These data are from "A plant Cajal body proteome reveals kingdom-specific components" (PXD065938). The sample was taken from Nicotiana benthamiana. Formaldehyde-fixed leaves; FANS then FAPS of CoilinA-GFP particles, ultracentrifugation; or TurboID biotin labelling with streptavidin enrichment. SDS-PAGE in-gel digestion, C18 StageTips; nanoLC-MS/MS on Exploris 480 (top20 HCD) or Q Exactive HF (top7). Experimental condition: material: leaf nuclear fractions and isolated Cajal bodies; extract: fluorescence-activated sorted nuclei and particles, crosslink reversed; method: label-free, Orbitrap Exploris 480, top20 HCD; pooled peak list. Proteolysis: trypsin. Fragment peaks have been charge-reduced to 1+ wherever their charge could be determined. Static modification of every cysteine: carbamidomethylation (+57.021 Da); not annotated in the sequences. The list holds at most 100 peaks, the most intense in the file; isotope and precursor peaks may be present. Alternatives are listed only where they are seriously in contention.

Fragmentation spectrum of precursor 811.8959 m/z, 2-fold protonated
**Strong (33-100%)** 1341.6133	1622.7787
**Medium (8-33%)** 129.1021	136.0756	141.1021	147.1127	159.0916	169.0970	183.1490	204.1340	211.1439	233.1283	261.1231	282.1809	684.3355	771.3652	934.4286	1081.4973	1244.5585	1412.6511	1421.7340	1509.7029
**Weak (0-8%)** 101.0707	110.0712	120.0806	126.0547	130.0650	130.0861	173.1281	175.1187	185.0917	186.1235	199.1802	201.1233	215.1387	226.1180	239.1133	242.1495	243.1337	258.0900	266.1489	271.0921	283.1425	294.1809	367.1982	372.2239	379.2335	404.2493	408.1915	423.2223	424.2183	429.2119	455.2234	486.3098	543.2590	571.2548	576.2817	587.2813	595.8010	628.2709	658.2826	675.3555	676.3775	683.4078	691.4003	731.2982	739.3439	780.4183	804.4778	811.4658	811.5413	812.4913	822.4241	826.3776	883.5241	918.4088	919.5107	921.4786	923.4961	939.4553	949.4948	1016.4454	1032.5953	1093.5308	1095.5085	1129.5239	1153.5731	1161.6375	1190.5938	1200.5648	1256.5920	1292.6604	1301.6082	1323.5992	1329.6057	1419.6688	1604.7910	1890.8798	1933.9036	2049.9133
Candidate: SQDERDWVLAEFK - high
Modified residues: none
Precursor mass error: +2.2 ppm
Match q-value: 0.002
Observed mass: 1621.777 Da
Order not fixed by the main ion series: S1-D3, E4-D6, W7-V8
Interpreted peaks:
101.07	Q immonium
120.08	F immonium
129.10	y1-H2O
130.09	y1-NH3
147.11	y1
159.09	W immonium
294.18	y2
423.22	y3
731.30	b6
1016.45	b8
1129.52	b9
1200.56	b10
1292.66	y10
1301.61	a11
1329.61	b11
1622.78	p